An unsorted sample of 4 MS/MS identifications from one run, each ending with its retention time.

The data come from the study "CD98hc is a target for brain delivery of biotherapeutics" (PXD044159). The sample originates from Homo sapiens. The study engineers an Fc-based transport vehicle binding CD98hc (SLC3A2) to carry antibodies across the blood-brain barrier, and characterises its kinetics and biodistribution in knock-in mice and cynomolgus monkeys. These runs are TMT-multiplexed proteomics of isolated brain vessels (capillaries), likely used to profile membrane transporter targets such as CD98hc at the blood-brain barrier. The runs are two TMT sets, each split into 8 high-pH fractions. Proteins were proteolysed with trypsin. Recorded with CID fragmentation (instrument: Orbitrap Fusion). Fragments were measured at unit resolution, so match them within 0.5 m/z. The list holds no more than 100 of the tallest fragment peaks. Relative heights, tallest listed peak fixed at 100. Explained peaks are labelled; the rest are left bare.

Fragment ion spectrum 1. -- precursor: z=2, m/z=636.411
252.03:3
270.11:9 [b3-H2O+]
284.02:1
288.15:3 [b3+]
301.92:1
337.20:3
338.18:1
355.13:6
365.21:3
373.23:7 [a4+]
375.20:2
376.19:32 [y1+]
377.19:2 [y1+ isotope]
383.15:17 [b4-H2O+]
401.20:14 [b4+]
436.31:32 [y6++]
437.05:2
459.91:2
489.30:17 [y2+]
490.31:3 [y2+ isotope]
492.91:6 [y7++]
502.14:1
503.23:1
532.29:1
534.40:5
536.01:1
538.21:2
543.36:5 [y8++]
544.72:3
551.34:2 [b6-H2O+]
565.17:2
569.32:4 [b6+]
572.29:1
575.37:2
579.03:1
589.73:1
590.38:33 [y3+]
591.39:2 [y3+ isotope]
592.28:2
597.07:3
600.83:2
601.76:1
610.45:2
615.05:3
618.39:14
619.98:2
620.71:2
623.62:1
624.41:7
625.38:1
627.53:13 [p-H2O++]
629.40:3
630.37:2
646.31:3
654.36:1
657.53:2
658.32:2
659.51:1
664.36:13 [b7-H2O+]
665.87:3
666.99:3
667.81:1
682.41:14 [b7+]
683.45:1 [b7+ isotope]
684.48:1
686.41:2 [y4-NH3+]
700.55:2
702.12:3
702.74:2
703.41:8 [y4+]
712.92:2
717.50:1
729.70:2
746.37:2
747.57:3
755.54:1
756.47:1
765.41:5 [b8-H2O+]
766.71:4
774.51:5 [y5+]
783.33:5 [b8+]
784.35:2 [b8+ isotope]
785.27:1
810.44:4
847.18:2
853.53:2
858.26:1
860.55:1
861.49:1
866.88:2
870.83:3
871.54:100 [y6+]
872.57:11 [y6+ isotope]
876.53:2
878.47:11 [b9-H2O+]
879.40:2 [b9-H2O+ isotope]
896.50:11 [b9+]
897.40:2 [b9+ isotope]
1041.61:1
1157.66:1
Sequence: VSTLPAITLK(+229.16) - 99%
Recorded at 97.1 min

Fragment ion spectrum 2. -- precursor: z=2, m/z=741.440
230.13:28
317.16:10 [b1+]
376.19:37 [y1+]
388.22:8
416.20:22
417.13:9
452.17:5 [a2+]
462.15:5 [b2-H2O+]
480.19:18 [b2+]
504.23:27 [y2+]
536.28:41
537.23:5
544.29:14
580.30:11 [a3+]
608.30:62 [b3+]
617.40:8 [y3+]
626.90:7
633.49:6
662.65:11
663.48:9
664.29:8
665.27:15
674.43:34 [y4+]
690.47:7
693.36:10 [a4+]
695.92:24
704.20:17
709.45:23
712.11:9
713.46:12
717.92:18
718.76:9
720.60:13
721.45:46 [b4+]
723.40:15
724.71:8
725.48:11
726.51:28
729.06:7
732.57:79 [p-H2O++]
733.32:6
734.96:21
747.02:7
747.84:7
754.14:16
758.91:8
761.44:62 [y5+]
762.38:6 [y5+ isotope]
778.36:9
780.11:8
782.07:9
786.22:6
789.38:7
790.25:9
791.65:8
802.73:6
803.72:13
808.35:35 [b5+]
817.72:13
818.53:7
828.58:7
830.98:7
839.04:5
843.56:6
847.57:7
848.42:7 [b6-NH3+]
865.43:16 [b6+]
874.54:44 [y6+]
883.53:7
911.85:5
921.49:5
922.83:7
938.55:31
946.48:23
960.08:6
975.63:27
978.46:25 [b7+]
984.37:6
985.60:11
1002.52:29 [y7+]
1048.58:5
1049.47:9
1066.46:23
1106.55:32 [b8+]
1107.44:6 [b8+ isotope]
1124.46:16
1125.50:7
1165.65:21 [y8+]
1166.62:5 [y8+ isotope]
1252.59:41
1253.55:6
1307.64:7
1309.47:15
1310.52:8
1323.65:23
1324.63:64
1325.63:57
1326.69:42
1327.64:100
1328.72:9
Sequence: (+229.16)-SYQLSGLQK(+229.16) - 99%
Recorded at 70.9 min

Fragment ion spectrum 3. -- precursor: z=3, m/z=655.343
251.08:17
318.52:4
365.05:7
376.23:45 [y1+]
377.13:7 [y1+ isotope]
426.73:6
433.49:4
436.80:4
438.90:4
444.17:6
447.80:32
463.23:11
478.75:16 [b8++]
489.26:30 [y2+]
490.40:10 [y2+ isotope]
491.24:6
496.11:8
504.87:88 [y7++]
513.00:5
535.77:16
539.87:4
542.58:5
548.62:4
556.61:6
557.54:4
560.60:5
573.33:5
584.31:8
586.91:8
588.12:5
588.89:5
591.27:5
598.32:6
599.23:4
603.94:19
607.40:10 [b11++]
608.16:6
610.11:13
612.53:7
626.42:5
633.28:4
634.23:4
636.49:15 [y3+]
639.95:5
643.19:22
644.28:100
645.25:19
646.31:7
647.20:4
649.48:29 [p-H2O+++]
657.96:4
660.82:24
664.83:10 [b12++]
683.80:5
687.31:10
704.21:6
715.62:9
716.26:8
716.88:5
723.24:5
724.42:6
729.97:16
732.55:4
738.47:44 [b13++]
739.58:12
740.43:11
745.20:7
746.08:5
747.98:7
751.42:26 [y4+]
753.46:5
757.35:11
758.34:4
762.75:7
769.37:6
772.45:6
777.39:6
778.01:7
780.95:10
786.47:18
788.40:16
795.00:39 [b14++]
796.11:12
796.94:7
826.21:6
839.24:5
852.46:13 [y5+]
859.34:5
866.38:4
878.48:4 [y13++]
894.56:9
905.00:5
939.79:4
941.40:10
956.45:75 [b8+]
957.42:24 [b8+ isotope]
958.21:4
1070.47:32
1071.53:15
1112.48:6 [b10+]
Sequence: AHFQNFPNGVTDFIK(+229.16) - 99%
Recorded at 101.7 min

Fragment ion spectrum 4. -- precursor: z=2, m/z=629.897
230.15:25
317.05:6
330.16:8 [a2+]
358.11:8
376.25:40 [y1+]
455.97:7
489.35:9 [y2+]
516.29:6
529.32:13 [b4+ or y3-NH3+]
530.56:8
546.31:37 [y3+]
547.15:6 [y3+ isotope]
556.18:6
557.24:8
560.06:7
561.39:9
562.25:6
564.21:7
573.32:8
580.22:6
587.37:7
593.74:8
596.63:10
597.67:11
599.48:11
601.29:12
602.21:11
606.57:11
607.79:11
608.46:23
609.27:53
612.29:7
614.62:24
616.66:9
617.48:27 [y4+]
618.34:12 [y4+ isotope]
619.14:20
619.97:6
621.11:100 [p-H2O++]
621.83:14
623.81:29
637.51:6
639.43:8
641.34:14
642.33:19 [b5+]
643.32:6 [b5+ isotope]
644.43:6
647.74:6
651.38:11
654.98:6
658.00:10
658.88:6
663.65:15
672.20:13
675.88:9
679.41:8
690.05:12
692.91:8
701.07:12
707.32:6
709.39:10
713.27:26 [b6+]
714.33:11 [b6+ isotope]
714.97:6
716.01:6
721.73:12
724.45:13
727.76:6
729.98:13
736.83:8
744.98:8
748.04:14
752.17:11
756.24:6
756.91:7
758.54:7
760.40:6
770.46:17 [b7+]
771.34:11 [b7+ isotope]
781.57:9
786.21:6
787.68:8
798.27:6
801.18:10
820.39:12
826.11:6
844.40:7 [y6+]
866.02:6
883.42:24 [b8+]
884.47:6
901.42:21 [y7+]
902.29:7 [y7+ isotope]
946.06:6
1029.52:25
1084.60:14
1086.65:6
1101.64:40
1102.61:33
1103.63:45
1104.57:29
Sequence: (+229.16)-GAGNLAGLK(+229.16) - 99%
Recorded at 61.2 min